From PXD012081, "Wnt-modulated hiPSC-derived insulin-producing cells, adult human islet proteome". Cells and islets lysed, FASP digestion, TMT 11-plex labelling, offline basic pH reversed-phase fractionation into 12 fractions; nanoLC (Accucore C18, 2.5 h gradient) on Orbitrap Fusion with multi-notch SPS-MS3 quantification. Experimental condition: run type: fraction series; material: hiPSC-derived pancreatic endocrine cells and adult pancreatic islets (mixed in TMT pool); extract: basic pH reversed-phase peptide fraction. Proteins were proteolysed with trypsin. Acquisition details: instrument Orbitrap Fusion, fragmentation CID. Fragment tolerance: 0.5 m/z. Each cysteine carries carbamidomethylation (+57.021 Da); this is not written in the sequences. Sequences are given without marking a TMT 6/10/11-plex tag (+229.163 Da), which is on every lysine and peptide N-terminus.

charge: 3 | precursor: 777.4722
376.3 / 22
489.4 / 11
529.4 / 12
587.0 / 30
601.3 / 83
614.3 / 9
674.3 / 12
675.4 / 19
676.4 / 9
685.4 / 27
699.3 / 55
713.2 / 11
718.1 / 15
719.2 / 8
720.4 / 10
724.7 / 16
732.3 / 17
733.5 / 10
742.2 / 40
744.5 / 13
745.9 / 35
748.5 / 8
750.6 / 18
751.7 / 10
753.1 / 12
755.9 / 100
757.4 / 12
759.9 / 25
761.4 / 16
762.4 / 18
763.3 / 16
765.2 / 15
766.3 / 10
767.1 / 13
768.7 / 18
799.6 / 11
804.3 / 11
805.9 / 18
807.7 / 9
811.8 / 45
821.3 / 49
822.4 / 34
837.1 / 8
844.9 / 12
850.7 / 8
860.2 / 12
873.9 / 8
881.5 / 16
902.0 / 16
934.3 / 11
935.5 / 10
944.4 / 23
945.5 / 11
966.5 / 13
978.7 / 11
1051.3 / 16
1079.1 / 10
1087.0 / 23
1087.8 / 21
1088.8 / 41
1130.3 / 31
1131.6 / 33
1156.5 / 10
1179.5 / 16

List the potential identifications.
1. GLEINSKPVLPPINPQR (95%)

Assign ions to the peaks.
529.4 is b3; 601.3 is b7^2 or y14^3; 699.3 is b9^2; 744.5 is y11^2; 755.9 is b10^2; 804.3 is b11^2; 821.3 is y7; 844.9 is y13^2; 966.5 is y15^2 or b14^2

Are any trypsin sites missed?
None were missed.

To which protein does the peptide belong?
Suppressor of fused homolog (SUFU, Q9UMX1), residues 315 to 331.

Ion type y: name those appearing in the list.
y7, y11 and y13.

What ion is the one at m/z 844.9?
The peak at m/z 844.9 is the ion y13^2, which here means the last 13 residues (NSKPVLPPINPQR), charge 2+.